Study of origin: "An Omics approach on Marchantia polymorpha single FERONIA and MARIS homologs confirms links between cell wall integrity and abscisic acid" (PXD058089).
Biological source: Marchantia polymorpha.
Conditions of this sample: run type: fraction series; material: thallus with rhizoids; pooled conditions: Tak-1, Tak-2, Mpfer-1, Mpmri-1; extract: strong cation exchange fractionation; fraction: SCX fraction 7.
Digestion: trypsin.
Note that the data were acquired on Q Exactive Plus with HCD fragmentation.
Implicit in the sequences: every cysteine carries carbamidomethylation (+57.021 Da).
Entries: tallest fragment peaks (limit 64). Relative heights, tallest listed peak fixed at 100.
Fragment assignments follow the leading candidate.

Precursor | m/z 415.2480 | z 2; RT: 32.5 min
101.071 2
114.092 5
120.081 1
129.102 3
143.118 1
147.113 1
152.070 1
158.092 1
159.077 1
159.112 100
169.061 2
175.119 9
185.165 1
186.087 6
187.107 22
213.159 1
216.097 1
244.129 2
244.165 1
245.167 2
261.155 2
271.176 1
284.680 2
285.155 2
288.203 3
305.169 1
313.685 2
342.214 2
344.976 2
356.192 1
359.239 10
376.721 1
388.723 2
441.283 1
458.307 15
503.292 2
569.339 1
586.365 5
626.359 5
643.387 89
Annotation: 159.112 = a2+, 643.387 = y6+, 187.107 = b2+, 458.307 = y4+, 359.239 = y3+, 175.119 = y1+, 186.087 = int GQ, 586.365 = y5+, 626.359 = y6-NH3+, 288.203 = y2+, 244.129 = b3+, 285.155 = int VGQ, 101.071 = imm(Q), 313.685 = y6-NH3++, 342.214 = y3-NH3+, 271.176 = y2-NH3+, 569.339 = y5-NH3+, 158.092 = y1-NH3+, 441.283 = y4-NH3+, 356.192 = int GQVA
ID: SVGQVALR - 0.99
Modified residues: none; Formula: C35H64N12O11; Calculated monoisotopic mass: 828.4818 Da; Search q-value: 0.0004; Neutral mass: 828.481 Da